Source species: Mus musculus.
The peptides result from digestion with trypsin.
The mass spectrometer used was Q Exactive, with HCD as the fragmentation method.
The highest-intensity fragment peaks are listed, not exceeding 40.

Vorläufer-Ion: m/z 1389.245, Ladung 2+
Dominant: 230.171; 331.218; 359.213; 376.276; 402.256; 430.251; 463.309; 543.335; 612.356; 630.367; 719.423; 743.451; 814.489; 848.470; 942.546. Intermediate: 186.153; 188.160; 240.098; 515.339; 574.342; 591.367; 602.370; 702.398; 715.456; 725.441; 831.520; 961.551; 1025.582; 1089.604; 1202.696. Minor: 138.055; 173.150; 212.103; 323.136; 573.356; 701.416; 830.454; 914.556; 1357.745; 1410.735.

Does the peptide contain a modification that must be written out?
The answer is yes: a TMT 6/10/11-plex tag on the N-terminus, oxidation on M8 and a TMT 6/10/11-plex tag on K20.

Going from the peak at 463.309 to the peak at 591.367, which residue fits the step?
Spacing 128.058 -> glutamine (Q), residue mass 128.059.

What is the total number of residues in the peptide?
The peptide has 20 residues.

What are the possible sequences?
(+229.16)-EALSLAQM(+15.99)QEQTLQLEQQSK(+229.16) [99%]

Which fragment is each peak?
376.276 [y1], 463.309 [y2], 591.367 [y3], 719.423 [y4], 848.470 [y5], 961.551 [y6], 1089.604 [y7], 1202.696 [y8], 359.213 [b1], 430.251 [b2], 543.335 [b3], 630.367 [b4], 743.451 [b5], 814.489 [b6], 942.546 [b7], 573.356 [y3-H2O], 574.342 [y3-NH3], 701.416 [y4-H2O], 702.398 [y4-NH3], 830.454 [y5-H2O], 612.356 [b4-H2O], 725.441 [b5-H2O], 1025.582 [b8-CH4SO], 1410.735 [b11-CH4SO], 331.218 [a1], 402.256 [a2], 515.339 [a3], 602.370 [a4], 715.456 [a5], 914.556 [a7], 230.171 [intact tag]

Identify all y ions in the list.
y1, y2, y3, y4, y5, y6, y7 and y8.